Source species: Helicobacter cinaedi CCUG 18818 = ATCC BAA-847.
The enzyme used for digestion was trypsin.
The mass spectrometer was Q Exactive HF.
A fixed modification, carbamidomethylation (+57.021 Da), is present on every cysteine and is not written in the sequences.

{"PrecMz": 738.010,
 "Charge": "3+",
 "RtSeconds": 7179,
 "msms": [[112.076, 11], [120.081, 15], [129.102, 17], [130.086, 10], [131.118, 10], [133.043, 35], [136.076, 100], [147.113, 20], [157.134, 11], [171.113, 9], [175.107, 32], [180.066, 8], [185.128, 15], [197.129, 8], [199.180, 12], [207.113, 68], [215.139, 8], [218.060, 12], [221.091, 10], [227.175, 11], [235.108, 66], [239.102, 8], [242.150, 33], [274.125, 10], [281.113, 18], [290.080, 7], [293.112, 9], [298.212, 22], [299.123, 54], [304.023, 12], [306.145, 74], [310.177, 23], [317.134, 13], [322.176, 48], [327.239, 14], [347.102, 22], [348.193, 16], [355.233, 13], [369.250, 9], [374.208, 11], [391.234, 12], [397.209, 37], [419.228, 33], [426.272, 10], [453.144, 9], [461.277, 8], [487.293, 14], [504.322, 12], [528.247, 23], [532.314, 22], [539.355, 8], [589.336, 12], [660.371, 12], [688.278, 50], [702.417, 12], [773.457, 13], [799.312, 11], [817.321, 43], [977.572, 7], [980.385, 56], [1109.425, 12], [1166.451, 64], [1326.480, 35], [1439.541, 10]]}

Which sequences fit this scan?
1) AYALLLGALCGEYECMSYK	98%

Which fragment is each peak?
136.076 = immonium Y; 306.145 = b3+; 207.113 = a2+; 235.108 = b2+; 1166.451 = y9+; 980.385 = y7+; 688.278 = y5+; 817.321 = y6+; 397.209 = y3+; 133.043 = immonium C(cam); 1326.480 = y10+; 242.150 = int. LGA; 419.228 = b4+; 528.247 = y4+; 310.177 = y2+; 347.102 = int. CGE; 532.314 = b5+; 298.212 = int. ALL; 147.113 = y1+; 129.102 = y1-H2O+; 348.193 = int. YAL; 185.128 = int. AL; 773.457 = b8+; 355.233 = int. LLGA; 199.180 = int. LL-CO; 1109.425 = y8+; 702.417 = b7+; 391.234 = a4+; 218.060 = int. CG; 227.175 = int. LL; 799.312 = y6-H2O+; 157.134 = int. AL-CO; 130.086 = y1-NH3+; 293.112 = int. EY; 171.113 = int. LG; 453.144 = int. YEC; 461.277 = int. YALL; 290.080 = int. EC

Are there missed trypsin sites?
No, none.

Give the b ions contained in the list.
b2, b3, b4, b5, b7 and b8.

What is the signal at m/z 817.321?
The peak at m/z 817.321 belongs to y6+, i.e. the last 6 residues (ECMSYK), charge 1+.

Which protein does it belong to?
Probable cytosol aminopeptidase (pepA, A0ABN0BAT5), residues 98 to 116.